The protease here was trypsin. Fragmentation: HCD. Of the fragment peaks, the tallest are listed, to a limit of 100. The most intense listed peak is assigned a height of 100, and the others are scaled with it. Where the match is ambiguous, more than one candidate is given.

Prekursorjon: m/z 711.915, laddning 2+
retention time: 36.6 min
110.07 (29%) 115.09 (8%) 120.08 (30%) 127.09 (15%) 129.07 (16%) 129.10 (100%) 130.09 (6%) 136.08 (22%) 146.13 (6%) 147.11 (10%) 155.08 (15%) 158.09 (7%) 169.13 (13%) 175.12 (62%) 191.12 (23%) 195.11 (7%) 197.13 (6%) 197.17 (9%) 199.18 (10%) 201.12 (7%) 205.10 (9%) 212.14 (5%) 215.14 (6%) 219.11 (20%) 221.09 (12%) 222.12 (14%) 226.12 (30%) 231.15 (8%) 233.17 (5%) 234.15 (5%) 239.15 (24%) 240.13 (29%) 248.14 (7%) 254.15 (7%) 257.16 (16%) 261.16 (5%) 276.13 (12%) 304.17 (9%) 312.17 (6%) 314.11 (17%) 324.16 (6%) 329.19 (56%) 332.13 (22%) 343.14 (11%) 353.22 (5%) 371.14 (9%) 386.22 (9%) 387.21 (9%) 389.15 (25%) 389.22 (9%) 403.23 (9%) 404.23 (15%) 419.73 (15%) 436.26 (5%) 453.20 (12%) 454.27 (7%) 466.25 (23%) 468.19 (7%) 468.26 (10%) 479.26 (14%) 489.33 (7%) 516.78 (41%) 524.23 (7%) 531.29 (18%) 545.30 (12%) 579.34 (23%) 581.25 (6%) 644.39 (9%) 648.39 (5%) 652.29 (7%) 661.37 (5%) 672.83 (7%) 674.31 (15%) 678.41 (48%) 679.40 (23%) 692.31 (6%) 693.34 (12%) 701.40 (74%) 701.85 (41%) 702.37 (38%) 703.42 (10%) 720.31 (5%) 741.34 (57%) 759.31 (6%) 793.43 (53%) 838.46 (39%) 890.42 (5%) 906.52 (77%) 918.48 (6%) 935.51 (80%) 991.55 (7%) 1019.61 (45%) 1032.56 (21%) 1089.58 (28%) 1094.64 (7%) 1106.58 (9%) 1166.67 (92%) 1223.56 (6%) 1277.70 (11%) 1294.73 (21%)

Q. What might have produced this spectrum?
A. KQFIIDVLHPGR
Confidence in the match: firm, 99%
Not ruled out: none in contention

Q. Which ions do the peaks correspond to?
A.
110.07,imm. H
120.08,imm. F
158.09,y1-NH3
175.12,y1
239.15,b2-H2O
240.13,b2-NH3
257.16,b2
312.17,y3-NH3
329.19,y3
386.22,b3-H2O
387.21,b3-NH3
389.22,internal-QFI
404.23,b3
466.25,y4
579.34,y5
661.37,y6-NH3
678.41,y6
793.43,y7
906.52,y8
1019.61,y9
1094.64,b9
1166.67,y10
1277.70,y11-NH3
1294.73,y11

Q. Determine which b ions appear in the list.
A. b2, b3 and b9.

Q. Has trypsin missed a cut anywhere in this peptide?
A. 1, on the C-terminal side of K1.

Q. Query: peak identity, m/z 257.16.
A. Identity of m/z 257.16: b2 - the first 2 residues (KQ), charge 1+.